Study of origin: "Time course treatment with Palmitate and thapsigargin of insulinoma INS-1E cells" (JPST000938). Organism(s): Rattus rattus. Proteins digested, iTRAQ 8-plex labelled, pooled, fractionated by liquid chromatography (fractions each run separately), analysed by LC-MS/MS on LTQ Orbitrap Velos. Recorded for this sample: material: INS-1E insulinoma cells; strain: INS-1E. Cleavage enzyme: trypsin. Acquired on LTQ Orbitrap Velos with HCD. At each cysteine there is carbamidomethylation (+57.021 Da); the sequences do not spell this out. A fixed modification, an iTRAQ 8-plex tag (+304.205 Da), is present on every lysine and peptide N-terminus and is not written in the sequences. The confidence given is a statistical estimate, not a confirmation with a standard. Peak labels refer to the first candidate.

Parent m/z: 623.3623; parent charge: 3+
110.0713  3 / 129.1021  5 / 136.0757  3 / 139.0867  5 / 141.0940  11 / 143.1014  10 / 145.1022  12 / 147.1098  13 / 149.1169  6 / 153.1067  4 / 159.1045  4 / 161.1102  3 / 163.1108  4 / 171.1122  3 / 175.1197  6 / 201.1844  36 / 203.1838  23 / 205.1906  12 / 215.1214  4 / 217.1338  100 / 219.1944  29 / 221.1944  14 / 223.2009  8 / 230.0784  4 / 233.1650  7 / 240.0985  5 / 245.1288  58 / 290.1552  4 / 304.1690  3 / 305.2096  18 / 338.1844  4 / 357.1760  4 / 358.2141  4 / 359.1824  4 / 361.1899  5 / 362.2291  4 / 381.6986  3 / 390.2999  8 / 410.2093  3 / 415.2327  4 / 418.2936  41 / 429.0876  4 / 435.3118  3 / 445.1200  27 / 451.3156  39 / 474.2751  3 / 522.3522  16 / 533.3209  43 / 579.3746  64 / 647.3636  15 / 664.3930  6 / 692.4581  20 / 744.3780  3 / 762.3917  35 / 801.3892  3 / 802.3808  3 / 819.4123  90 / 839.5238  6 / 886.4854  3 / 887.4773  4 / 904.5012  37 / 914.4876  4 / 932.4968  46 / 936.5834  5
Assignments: 451.3156: y1 | 522.3522: y2 | 579.3746: y3 | 692.4581: y4 | 839.5238: y5 | 936.5834: y6 | 418.2936: b1 | 533.3209: b2 | 647.3636: b3 | 762.3917: b4 | 819.4123: b5 | 932.4968: b6 | 744.3780: b4-H2O | 802.3808: b5-NH3 | 914.4876: b6-H2O | 390.2999: a1 | 904.5012: a6 | 171.1122: internal-GL | 217.1338: internal-PF-CO | 230.0784: internal-DN | 245.1288: internal-PF | 358.2141: internal-LPF | 415.2327: internal-GLPF | 305.2096: tag ion
Rank 1: LDNDGLPFIGAK
Confidence: 99%
Theoretical neutral mass: 1867.0665 Da; Error: -0.7 ppm; Matched intensity: 68%